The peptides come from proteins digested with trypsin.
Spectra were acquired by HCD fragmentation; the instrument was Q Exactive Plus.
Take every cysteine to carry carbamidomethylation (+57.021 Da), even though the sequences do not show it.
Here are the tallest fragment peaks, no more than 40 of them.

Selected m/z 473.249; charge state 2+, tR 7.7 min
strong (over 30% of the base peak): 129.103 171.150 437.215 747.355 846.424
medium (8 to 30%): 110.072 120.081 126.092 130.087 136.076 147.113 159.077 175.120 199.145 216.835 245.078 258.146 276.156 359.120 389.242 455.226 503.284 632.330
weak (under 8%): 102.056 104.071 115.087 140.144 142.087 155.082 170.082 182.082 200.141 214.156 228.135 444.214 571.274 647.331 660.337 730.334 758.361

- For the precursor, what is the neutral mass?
  In daltons, 944.483, from (m/z − 1.00728) × 2.

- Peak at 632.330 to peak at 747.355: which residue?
  Gap 115.025: aspartate (D), residue mass 115.027.

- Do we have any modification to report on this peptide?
  No reportable modification.

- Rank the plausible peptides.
  1. VVDENLEK (0.99)

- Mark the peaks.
  171.150 a2+; 747.355 y6+; 129.103 y1-H2O+; 846.424 y7+; 359.120 int(DEN); 199.145 b2+; 147.113 y1+; 276.156 y2+; 632.330 y5+; 258.146 y2-H2O+; 503.284 y4+; 130.087 y1-NH3+; 245.078 int(DE); 389.242 y3+; 102.056 imm E; 228.135 int(NL); 200.141 int(NL-CO); 730.334 y6-NH3+

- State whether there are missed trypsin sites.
  None.

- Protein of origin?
  Glutathione S-transferase 1 (GST1, P12653), residues 131 to 138 (not unique: other genes encoding it, 3).

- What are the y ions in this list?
  y1, y2, y3, y4, y5, y6 and y7.